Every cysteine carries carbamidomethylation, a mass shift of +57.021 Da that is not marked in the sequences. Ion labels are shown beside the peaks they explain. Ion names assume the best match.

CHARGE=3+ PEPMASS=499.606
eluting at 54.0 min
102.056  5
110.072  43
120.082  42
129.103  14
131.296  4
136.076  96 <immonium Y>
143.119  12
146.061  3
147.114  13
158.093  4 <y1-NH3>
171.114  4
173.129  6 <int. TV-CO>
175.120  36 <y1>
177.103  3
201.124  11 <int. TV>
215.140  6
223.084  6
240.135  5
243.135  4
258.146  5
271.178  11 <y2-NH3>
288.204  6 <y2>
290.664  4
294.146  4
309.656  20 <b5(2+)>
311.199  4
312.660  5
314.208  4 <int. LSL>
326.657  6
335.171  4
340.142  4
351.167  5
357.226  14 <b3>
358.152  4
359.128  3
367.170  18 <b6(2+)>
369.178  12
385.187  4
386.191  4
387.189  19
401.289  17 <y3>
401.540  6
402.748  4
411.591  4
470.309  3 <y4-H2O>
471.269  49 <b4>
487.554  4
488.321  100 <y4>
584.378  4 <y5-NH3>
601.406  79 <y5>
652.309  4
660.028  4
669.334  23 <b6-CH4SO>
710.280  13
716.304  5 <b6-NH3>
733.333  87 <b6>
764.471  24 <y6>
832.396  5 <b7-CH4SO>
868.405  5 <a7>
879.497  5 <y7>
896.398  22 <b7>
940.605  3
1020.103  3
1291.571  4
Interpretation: RTVNM[+15.9949]DYLSLLR [99%]
Modifications: oxidation on M5 | Formula: C64H109N19O20S | Theoretical neutral mass: 1495.7817 Da | Species: Homo sapiens

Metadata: Species sampled: Homo sapiens. Sample conditions: strain: HEK293; material: cells; fraction: 11. Cleavage enzyme: trypsin. The technique used to fragment the peptides was HCD.